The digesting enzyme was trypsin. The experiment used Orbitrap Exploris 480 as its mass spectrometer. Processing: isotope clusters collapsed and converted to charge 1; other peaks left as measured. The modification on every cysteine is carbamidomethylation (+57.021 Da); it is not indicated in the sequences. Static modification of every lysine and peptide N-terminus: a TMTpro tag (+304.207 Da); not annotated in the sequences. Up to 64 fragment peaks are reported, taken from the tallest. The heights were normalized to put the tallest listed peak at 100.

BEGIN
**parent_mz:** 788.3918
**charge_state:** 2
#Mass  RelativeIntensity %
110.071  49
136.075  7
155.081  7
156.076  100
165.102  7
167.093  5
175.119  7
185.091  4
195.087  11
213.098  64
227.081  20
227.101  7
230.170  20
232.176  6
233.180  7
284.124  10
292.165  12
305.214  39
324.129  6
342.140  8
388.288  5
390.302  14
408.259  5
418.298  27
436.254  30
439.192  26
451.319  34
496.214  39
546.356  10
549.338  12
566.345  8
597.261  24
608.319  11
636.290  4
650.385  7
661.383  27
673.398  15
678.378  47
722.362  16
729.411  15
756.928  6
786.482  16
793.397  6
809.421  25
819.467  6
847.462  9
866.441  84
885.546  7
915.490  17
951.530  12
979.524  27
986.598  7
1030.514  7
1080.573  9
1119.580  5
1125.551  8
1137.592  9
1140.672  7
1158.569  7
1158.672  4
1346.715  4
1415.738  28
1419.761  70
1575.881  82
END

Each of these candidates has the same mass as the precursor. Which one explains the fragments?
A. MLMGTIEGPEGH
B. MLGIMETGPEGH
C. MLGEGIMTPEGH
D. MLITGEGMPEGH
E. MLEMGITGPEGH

E, peptide MLEMGITGPEGH. The b and y ions that match come to 10 for A, 11 for B, 7 for C, 7 for D and 14 for E.

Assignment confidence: almost certain
Fragment annotation: 110.071 H immonium, 155.081 int. GP, 156.076 y1, 195.087 y2-H2O, 213.098 y2, 227.101 int. PE, 284.124 int. GPE, 305.214 tag ion, 324.129 y3-H2O, 342.140 y3, 408.259 a1, 436.254 b1, 439.192 y4, 496.214 y5, 549.338 b2, 597.261 y6, 650.385 a3, 678.378 b3, 809.421 b4, 866.441 b5, 951.530 a6, 979.524 b6, 1080.573 b7, 1119.580 b8-H2O, 1137.592 b8